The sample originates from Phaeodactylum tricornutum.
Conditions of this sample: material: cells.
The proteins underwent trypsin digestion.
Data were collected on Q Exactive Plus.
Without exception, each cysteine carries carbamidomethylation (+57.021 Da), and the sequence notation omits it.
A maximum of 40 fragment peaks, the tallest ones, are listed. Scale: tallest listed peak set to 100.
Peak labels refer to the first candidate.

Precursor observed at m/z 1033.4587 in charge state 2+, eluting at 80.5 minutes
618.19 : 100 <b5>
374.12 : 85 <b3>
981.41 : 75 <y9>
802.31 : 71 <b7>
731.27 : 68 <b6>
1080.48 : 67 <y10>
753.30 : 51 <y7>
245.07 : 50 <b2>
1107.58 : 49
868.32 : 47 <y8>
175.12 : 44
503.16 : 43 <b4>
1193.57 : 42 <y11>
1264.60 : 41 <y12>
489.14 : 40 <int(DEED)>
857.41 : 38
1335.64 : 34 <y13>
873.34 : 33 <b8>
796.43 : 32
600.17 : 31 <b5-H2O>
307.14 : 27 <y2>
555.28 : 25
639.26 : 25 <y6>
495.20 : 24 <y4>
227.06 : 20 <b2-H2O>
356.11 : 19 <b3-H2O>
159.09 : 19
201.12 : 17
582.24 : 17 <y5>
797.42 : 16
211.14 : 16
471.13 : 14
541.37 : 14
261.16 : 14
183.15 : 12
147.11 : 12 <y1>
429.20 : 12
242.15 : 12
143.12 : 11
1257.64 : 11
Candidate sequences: {"[+42.0106]-SDEEDIAALVIDNGSGMCK": "99%"}
Intensity explained: 74%
Bonds covered: 16 of 18
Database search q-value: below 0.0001
Stretches of unproven order: S1-D2, G16-M17